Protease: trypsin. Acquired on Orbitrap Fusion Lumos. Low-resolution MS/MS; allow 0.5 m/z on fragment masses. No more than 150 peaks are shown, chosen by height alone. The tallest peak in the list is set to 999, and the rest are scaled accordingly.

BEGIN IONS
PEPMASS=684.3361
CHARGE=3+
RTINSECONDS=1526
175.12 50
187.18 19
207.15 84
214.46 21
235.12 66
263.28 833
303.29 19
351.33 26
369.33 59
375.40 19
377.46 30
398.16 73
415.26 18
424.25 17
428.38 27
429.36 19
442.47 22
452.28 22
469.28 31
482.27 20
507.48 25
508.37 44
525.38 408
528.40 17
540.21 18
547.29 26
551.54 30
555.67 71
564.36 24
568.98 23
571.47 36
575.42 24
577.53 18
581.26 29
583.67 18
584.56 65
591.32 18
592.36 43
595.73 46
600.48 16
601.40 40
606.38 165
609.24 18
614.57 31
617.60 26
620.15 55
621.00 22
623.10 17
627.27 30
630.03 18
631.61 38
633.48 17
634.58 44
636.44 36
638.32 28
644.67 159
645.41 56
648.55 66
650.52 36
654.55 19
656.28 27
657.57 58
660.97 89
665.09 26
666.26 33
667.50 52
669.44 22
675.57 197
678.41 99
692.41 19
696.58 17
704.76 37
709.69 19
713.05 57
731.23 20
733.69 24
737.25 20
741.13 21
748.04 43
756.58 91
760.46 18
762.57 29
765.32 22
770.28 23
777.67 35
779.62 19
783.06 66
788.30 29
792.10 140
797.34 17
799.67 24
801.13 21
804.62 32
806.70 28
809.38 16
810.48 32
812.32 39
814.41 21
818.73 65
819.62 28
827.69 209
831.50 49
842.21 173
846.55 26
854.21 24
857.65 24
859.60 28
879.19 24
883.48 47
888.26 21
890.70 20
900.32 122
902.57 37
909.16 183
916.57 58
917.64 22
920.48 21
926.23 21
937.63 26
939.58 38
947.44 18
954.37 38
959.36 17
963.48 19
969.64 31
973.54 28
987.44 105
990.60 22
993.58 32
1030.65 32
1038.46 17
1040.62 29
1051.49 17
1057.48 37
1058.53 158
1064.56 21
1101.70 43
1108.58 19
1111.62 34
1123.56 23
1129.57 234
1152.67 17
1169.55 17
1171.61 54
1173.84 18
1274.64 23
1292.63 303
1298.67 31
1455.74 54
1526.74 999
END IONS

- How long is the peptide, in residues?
  18 residues.

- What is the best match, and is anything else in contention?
  AYYAASAADREELDPPRR
Probability correct: 99%

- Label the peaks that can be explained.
  y1 175.12, a2 207.15, b2 235.12, y4(2+) 263.28, b3 398.16, b4 469.28, y4 525.38, y16(3+) 606.38, b6 627.27, y17(3+) 660.97, p-18(3+) 678.41, y12(2+) 713.05, y13(2+) 756.58, y14(2+) 792.10, y15(2+) 827.69, y16-18(2+) or y16-17(2+) 900.32, y16(2+) 909.16, y17(2+) 990.60, y8-18 993.58, b10 1040.62, b12 1298.67, b14 1526.74